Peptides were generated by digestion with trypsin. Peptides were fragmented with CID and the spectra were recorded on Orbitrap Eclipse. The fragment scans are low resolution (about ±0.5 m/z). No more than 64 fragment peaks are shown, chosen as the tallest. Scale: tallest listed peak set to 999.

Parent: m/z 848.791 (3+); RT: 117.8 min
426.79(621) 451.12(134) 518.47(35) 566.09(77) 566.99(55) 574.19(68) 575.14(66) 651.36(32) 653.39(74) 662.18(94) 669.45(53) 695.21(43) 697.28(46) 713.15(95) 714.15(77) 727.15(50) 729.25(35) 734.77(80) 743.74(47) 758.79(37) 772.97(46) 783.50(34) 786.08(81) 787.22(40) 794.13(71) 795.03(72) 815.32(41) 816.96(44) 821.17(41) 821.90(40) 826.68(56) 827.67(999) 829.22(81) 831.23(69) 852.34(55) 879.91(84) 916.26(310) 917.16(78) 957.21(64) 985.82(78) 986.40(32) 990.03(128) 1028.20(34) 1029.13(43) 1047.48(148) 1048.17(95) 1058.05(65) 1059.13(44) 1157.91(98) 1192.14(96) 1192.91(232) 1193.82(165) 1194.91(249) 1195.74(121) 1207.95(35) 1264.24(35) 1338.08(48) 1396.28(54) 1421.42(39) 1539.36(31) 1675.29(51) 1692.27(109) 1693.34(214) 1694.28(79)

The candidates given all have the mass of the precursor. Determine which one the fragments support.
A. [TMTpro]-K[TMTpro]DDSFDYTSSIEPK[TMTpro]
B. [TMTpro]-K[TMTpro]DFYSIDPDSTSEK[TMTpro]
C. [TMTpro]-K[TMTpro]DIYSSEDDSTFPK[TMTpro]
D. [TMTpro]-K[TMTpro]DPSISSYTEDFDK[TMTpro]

Best fit: D
The matched b and y ions number 4 for A, 5 for B, 6 for C and 15 for D.

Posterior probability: 0.99
Peak assignments: 426.79 b2++, 451.12 y1, 566.09 y2, 662.18 b7++, 695.21 y3-H2O, 713.15 y3, 734.77 b8-H2O++, 743.74 b8++, 786.08 b9-NH3++, 852.34 b2, 916.26 b11++, 957.21 y5, 990.03 b12++, 1047.48 b13++